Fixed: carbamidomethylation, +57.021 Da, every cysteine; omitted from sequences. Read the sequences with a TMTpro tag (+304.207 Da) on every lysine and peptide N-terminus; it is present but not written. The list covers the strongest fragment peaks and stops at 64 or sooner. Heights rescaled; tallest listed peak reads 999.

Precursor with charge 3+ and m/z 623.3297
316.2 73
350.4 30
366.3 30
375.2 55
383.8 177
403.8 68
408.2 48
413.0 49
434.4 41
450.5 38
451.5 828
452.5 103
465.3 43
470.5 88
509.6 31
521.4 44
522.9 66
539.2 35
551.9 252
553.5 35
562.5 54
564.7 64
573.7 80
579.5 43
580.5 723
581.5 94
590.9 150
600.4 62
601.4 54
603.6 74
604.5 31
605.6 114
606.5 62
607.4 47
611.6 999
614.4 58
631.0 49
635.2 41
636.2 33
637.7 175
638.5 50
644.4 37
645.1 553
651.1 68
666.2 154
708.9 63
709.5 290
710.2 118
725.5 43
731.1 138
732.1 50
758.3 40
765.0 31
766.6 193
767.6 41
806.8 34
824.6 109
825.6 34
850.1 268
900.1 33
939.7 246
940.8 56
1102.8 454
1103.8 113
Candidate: EFGSVDYWEK (very strong, 99%)
Modifications: only the fixed ones
Calculated mass: 1866.9649 Da
Mass error: +1.3 ppm
Share of listed intensity explained: 50%
Bonds covered: 6 of 9
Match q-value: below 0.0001
Protein: eEF1A lysine and N-terminal methyltransferase (METTL13, Q8N6R0)
Residues: 10-19
Observed mass: 1866.967 Da
Order not fixed by the main ion series: E1-S4
Ion assignments:
316.2 73 unknown
350.4 30 unknown
366.3 30 unknown
375.2 55 unknown
383.8 177 y3(2+)
403.8 68 unknown
408.2 48 unknown
413.0 49 b5(2+)
434.4 41 unknown
450.5 38 unknown
451.5 828 y1
452.5 103 y1 13C
465.3 43 unknown
470.5 88 b6(2+)
509.6 31 unknown
521.4 44 unknown
522.9 66 y5(2+)
539.2 35 unknown
551.9 252 b7(2+)
553.5 35 a2
562.5 54 y2-H2O
564.7 64 unknown
573.7 80 unknown
579.5 43 unknown
580.5 723 y2
581.5 94 unknown
590.9 150 unknown
600.4 62 unknown
601.4 54 unknown
603.6 74 unknown
604.5 31 unknown
605.6 114 unknown
606.5 62 unknown
607.4 47 unknown
611.6 999 unknown
614.4 58 unknown
631.0 49 unknown
635.2 41 unknown
636.2 33 unknown
637.7 175 unknown
638.5 50 unknown
644.4 37 unknown
645.1 553 b8(2+)
651.1 68 unknown
666.2 154 unknown
708.9 63 unknown
709.5 290 unknown
710.2 118 unknown
725.5 43 b4
731.1 138 unknown
732.1 50 unknown
758.3 40 unknown
765.0 31 unknown
766.6 193 y3
767.6 41 y3 13C
806.8 34 unknown
824.6 109 b5
825.6 34 b5 13C
850.1 268 unknown
900.1 33 unknown
939.7 246 b6
940.8 56 b6 13C
1102.8 454 b7
1103.8 113 b7 13C

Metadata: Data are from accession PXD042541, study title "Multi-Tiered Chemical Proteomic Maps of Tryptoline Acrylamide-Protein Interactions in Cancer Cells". The biological material was derived from Homo sapiens. The study maps protein targets of stereochemically defined, alkyne-tagged tryptoline acrylamide electrophiles (stereoprobes) in human cancer cells. It combines protein-directed and cysteine-directed activity-based protein profiling of compound-treated cells. Each run appears to combine several compound treatments in one multiplexed sample. Conditions of this sample: strain: Ramos; material: cells. The digest was prepared with trypsin. These are CID spectra. Fragment m/z values are accurate only to about 0.5.